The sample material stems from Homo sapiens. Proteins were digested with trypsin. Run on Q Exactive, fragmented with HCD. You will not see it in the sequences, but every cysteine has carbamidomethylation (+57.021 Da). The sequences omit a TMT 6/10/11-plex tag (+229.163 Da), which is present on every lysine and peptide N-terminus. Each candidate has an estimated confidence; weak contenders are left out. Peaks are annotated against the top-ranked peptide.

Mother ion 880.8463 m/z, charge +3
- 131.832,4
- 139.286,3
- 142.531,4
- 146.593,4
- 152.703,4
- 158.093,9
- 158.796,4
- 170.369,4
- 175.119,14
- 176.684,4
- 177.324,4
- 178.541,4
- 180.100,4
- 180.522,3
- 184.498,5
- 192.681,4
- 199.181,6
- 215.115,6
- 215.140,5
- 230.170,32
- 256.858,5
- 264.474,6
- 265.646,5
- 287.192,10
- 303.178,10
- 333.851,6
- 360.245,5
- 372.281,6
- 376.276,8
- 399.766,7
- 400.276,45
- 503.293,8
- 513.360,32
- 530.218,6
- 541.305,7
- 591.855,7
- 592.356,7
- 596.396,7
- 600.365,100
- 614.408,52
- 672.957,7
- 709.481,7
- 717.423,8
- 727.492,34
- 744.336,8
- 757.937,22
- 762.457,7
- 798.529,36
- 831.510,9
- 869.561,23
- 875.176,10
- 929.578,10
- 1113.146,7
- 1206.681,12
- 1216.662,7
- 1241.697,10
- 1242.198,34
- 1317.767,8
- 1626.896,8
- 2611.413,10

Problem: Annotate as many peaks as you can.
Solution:
600.365,y11^2+
614.408,b4
400.276,b2
798.529,b6
727.492,b5
513.360,b3
230.170,tag ion
869.561,b7
757.937,y14^2+
175.119,y1
287.192,b1
875.176,parent-17^3+
929.578,y9
303.178,y3
158.093,y1-17
717.423,y7
1626.896,y15-17
503.293,y5
709.481,b5-18
1113.146,b19^2+
596.396,b4-18
592.356,y11-17^2+ M+1
591.855,y11-17^2+
215.115,y2-17
372.281,a2
215.140,int(IT)

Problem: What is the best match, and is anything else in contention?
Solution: GLITIAAQELSDNRVITLSLAGR
Match probability: 0.99

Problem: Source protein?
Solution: Copine-2 (CPNE2, Q96FN4), residues 142 to 164.

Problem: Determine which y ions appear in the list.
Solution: y1, y3, y5, y7, y9, y11 and y14.

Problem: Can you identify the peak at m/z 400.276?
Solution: Ion b2 is the peak at m/z 400.276: the first 2 residues (GL), charge 1+.